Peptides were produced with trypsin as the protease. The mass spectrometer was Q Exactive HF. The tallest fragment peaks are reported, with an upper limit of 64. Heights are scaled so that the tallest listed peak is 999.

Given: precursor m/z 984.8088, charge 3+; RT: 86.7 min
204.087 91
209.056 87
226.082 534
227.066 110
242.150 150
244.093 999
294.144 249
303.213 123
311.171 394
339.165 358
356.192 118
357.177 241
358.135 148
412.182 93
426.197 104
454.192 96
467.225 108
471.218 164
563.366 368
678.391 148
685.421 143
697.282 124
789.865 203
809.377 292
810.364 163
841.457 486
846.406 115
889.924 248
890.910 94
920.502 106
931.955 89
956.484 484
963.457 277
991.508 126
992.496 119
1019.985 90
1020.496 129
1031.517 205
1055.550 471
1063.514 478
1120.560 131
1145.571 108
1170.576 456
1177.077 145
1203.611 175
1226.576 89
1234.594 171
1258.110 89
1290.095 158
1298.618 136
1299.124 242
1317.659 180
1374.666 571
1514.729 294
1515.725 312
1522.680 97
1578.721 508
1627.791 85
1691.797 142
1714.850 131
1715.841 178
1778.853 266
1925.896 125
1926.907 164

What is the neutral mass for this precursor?
Applying (m/z − 1.00728) × 3 yields 2951.405 Da.

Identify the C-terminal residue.
Arginine, i.e. R.

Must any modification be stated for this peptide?
Yes, specifically oxidation on M14.

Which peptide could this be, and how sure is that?
ENIQDNISLFSLGM[Oxidation]GFDVDYDFLKR, probability 99%

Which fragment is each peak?
226.082 -> b2-H2O | 227.066 -> b2-NH3 | 242.150 -> int(IQ) | 244.093 -> b2 | 303.213 -> y2 | 339.165 -> b3-H2O | 356.192 -> int(NIQ) | 357.177 -> b3 | 358.135 -> int(QDN) | 467.225 -> b4-H2O | 471.218 -> int(NIQD) | 563.366 -> y4 | 678.391 -> y5 | 697.282 -> b6-NH3 | 789.865 -> y13^2+ | 809.377 -> b7-H2O | 810.364 -> b7-NH3 | 841.457 -> y6 | 846.406 -> y14^2+ | 889.924 -> y15^2+ | 956.484 -> y7 | 963.457 -> y16^2+ | 1031.517 -> y18-CH4SO^2+ | 1055.550 -> y8 | 1063.514 -> y18^2+ | 1170.576 -> y9 | 1177.077 -> y20^2+ | 1234.594 -> y21^2+ | 1290.095 -> y22-NH3^2+ | 1298.618 -> y22^2+ | 1299.124 -> y22^2+ M+1 | 1317.659 -> y10 | 1514.729 -> y13-CH4SO | 1515.725 -> y13-CH4SO M+1 | 1691.797 -> y14 | 1714.850 -> y15-CH4SO | 1715.841 -> y15-CH4SO M+1 | 1778.853 -> y15 | 1925.896 -> y16 | 1926.907 -> y16 M+1

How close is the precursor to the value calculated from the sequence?
Theoretical m/z 984.8077; mass error +1.2 ppm.

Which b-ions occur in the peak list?
b2 and b3.

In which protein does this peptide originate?
Inter-alpha-trypsin inhibitor heavy chain H2 (ITIH2, P19823), residues 440 to 464.

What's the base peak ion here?
The ion b2 accounts for m/z 244.093: the first 2 residues (EN), charge 1+.